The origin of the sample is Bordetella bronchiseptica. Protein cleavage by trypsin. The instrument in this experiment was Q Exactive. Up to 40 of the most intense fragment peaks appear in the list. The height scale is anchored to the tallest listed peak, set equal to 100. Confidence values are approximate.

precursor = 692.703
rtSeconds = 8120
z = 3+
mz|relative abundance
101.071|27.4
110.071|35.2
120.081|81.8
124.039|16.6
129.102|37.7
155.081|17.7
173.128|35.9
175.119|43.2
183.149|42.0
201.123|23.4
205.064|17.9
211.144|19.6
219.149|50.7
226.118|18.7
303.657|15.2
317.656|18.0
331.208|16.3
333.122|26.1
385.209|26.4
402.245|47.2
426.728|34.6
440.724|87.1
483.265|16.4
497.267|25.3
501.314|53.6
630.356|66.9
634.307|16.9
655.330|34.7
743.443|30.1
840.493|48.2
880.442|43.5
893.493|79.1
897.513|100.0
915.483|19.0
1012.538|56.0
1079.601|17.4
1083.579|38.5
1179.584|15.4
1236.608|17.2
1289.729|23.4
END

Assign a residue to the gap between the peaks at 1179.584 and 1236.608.
A difference of 57.024 is observed; it matches glycine (G), residue mass 57.021.

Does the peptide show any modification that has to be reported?
No, none.

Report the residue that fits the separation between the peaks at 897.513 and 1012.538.
The observed gap, 115.025, agrees with the residue mass of aspartate (D), 115.027.

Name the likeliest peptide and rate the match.
VFHRDPQLADGPLEVAGVR, high

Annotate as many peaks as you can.
immonium Q 101.071, immonium H 110.071, immonium F 120.081, int(GP) 155.081, y1 175.119, int(PL-CO) 183.149, int(PL) 211.144, a2 219.149, int(PQ) 226.118, y3 331.208, y4 402.245, b7^2 440.724, b8^2 497.267, y5 501.314, y6 630.356, b5 655.330, y7 743.443, y8 840.493, b7 880.442, y9 897.513, y17^2 915.483, y10 1012.538, y11 1083.579, b10 1179.584, b11 1236.608
Another precursor seems to contribute: GM[+15.9949]QVAGTGAPISVPVGHGTLGR/3 at m/z 693.37, with b2 205.064, b3 333.122, y9 893.493, y11 1079.601, y13 1289.729